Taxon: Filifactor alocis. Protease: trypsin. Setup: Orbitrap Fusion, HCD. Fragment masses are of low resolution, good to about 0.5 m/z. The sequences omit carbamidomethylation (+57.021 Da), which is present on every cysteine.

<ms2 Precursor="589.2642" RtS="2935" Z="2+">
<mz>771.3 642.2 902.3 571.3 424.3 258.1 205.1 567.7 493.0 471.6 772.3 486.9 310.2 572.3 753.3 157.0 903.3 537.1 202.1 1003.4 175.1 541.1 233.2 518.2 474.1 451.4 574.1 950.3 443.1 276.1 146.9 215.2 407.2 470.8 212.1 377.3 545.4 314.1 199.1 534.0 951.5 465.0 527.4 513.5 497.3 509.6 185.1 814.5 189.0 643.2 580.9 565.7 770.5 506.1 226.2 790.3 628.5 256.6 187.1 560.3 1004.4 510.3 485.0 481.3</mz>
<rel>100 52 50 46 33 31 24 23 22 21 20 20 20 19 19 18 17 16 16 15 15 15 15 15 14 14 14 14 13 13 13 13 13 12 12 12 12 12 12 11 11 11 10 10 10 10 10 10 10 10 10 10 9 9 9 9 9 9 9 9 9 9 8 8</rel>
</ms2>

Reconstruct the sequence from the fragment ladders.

The neutral mass of the precursor (m/z 589.2642, 2+) is 1176.514 Da.

The y series goes from the C-terminus, and its starting value is water plus a proton (19.018):
y2 310.2: +291.2 = a gap consistent with C(+57.02) + M, or K/Q + Y
y3 424.3: +114.1 = N
y4 571.3: +147.0 = F
y5 642.2: +70.9 = A
y6 771.3: +129.1 = E
y7 902.3: +131.0 = M
y8 1003.4: +101.1 = T
The last y ion falls 174.1 short of MH+, which corresponds to perhaps S + S

Here is the b series, read from the N-terminus and starting from a proton (1.007):
b2 175.1: +174.1 = perhaps S + S
b3 276.1: +101.0 = T
b4 407.2: +131.1 = M

From these steps alone: <174.1>TMEAFN<291.2>.

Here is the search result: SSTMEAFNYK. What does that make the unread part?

Gap 174.1 -> SS (174.064)
Gap 291.2 -> YK (291.158)
Its calculated mass is 1176.512 Da, and the precursor gives 1176.514.

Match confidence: very strong, 99%
Fragment assignments: 146.9 y1 or a2 | 157.0 b2-18 | 175.1 b2 | 258.1 b3-18 | 276.1 b3 | 310.2 y2 | 407.2 b4 | 424.3 y3 | 518.2 b5-18 | 571.3 y4 | 572.3 y4 13C | 642.2 y5 | 643.2 y5 13C | 753.3 y6-18 | 771.3 y6 | 772.3 y6 13C | 902.3 y7 | 903.3 y7 13C | 1003.4 y8 | 1004.4 y8 13C